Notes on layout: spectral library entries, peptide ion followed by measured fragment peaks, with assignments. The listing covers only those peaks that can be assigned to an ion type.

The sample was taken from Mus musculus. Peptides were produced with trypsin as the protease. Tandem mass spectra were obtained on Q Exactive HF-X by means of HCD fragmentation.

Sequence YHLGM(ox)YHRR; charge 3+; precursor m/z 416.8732
(110.071,296) [H immonium];
(112.087,31) [R-NH3 immonium];
(136.076,348) [Y immonium];
(157.109,16) [y1-H2O];
(158.092,15) [y1-NH3];
(175.119,314) [y1];
(234.643,21) [y3²⁺];
(273.134,181) [a2];
(301.129,413) [b2];
(307.661,38) [y4-NH3²⁺];
(316.175,21) [y4²⁺];
(362.518,509) [y8³⁺];
(395.540,106) [p-CH4SO³⁺];
(396.203,23) [b3-H2O];
(409.689,30) [y6-NH3²⁺];
(411.198,48) [p-NH3³⁺];
(414.213,60) [b3];
(442.745,999) [y7-CH4SO²⁺];
(451.249,18) [y3-NH3];
(466.234,57) [y7-NH3²⁺];
(474.745,459) [y7²⁺];
(511.275,205) [y8-CH4SO²⁺];
(534.761,21) [y8-NH3²⁺];
(543.275,84) [y8²⁺];
(614.313,20) [y4-NH3];
(818.369,12) [y6-NH3]
How sure: near certain